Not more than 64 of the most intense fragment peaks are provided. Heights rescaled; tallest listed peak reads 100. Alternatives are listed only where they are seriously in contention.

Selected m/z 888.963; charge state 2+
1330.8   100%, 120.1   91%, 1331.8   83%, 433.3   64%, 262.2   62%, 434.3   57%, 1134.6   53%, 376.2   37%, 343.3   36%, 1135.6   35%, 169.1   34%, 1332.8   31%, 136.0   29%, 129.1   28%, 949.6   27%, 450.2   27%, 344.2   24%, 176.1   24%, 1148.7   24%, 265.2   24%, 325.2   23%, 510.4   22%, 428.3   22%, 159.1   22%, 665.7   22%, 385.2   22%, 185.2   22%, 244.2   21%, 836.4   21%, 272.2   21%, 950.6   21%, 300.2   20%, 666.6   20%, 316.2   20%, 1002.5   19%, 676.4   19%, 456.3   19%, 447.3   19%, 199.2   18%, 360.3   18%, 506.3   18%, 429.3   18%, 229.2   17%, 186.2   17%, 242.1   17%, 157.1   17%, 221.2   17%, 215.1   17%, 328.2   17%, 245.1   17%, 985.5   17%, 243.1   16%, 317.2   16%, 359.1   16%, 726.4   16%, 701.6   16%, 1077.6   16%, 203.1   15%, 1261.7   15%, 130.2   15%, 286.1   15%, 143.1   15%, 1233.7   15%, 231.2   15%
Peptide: FNNAPVGQLC[+57.0215]LIFAGR
Estimated confidence: very strong, 99%
Alternatives: nothing close
Mods: carbamidomethylation on C10
Elemental formula: C80H125N23O21S
Theoretical neutral mass: 1775.9141 Da
Backbone bonds with an ion: 10 of 15
Source protein: Ubiquilin (A0A913XH09)
Protein positions: 42-57
Taxon: Exaiptasia diaphana
Neutral mass: 1775.911 Da
Interpreted peaks:
  1330.8 y12
  1331.8 y12 isotope
  262.2 b2
  1134.6 y10
  376.2 b3
  1135.6 y10 isotope
  949.6 y8
  450.2 y4
  244.2 b2-H2O
  836.4 y7
  950.6 y8 isotope
  676.4 y6
  447.3 b4
  157.1 y1-H2O
  215.1 y2-NH3
  359.1 b3-NH3
  701.6 y13++
  1077.6 y9
  1233.7 y11

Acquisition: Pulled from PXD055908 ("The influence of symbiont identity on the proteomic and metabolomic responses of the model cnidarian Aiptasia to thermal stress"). Origin (species): Exaiptasia diaphana. Conditions of this sample: material: host tissue fraction (symbionts removed). The sample was digested using trypsin. Acquisition details: instrument Orbitrap Fusion Lumos, fragmentation HCD. MS2 resolution: low (0.5 m/z tolerance).